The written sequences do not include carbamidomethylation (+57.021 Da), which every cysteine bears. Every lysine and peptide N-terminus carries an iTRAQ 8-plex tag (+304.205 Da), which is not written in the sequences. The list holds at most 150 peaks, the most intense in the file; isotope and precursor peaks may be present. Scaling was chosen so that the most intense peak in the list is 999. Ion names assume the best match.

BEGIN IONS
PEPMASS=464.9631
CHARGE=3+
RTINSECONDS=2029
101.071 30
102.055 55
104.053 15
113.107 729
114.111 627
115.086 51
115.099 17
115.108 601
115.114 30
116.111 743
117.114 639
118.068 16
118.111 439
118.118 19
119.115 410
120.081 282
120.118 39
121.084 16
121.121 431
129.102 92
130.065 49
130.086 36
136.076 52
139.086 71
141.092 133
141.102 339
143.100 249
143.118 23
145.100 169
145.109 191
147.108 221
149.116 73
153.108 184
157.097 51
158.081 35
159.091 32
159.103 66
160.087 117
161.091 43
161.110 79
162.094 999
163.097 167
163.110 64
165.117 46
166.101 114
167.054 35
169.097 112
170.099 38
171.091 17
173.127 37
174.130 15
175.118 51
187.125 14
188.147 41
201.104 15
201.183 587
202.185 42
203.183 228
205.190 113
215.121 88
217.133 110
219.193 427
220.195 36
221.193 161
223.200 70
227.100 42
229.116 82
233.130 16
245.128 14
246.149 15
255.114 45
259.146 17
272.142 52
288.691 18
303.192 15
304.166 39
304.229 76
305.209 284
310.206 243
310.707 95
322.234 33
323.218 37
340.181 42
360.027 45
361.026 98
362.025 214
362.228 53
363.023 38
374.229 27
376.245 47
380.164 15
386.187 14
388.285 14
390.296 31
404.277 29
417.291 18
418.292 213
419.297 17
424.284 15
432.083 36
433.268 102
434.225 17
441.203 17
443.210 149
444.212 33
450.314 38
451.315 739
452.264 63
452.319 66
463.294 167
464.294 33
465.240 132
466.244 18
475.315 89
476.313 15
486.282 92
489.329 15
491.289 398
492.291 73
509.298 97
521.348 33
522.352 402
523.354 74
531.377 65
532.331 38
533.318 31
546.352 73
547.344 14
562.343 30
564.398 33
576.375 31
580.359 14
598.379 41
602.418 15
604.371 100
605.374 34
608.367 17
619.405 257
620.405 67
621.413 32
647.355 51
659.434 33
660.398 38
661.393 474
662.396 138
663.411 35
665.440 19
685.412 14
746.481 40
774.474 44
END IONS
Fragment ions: 451.315 [y1], 522.352 [y2], 619.405 [y3], 310.206 [y3(2+)], 491.289 [b1], 604.371 [b2], 661.393 [b3], 774.474 [b4], 463.294 [a1], 576.375 [a2], 746.481 [a4], 159.091 [immonium W], 305.209 [tag ion], 113.107 [tag reporter], 114.111 [tag reporter], 115.108 [tag reporter], 115.114 [tag reporter], 116.111 [tag reporter], 117.114 [tag reporter], 118.111 [tag reporter], 118.118 [tag reporter], 119.115 [tag reporter], 120.118 [tag reporter], 121.121 [tag reporter], 310.707 [y3(2+) 13C], 452.319 [y1 13C], 464.294 [a1 13C], 492.291 [b1 13C], 523.354 [y2 13C], 605.374 [b2 13C], 620.405 [y3 13C], 621.413 [y3 13C2], 662.396 [b3 13C]
ID: WLGLPAK
Confidence: secure, 98%
Modifications: only the fixed ones | Monoisotopic mass: 1391.8750 Da | Precursor error: -5.4 ppm | Explained intensity: 48% | Backbone bonds with an ion: 6 of 6 | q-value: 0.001 | Measured neutral mass: 1391.867 Da

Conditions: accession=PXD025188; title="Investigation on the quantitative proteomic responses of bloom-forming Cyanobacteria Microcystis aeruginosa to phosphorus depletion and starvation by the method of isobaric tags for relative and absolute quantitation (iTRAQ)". Organism: Microcystis aeruginosa. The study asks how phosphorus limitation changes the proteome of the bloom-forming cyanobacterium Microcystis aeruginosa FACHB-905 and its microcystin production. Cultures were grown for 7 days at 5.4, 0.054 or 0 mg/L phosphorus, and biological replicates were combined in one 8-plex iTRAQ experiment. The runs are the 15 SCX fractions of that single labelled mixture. Conditions of this sample: strain: FACHB-905; material: cells; medium: BG-11 with varied phosphorus; time: 7 days; mixed conditions: phosphorus 5.4 mg/L (2 replicates), 0.054 mg/L (3 replicates), 0 mg/L (3 replicates); fraction: SCX fraction 7. Proteolysis was carried out with trypsin. Instrument = Q Exactive HF; fragmentation = HCD.